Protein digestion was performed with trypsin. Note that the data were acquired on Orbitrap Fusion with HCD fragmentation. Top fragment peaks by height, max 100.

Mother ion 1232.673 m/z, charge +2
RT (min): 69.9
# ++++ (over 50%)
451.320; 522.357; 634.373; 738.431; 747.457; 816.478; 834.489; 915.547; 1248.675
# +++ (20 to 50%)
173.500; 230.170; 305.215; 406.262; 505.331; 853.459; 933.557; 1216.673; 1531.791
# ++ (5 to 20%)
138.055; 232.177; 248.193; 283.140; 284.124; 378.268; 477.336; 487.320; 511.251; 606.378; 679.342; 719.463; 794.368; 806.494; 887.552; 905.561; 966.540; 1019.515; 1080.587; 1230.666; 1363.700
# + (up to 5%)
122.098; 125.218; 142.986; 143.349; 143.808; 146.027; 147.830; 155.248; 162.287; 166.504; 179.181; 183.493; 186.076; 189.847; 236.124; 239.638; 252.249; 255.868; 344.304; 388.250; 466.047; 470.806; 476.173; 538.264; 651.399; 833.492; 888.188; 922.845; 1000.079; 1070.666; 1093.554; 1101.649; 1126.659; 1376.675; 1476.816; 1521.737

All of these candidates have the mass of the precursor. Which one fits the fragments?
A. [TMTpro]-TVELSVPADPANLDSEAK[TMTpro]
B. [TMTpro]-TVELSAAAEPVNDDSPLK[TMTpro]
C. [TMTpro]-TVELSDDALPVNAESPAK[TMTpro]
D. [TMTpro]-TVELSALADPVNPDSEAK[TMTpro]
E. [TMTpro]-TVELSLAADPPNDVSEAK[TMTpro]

Choice A, [TMTpro]-TVELSVPADPANLDSEAK[TMTpro].

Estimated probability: 0.99
Peak identities:
834.49	b5
634.37	b3
816.48	b5-H2O
1248.68	y9
915.55	b6-H2O
747.46	b4
522.36	y2
738.43	y4
451.32	y1
933.56	b6
406.26	b1
1531.79	y12
505.33	b2
305.22	intact tag
1216.67	b9
853.46	y5
905.56	a6
284.12	int. PAD
806.49	a5
719.46	a4
1080.59	y7
511.25	int. PANLD
1230.67	y9-H2O
606.38	a3
283.14	int. PAN
1363.70	y10
966.54	y6
477.34	a2
487.32	b2-H2O
378.27	a1
651.40	y3
1101.65	b8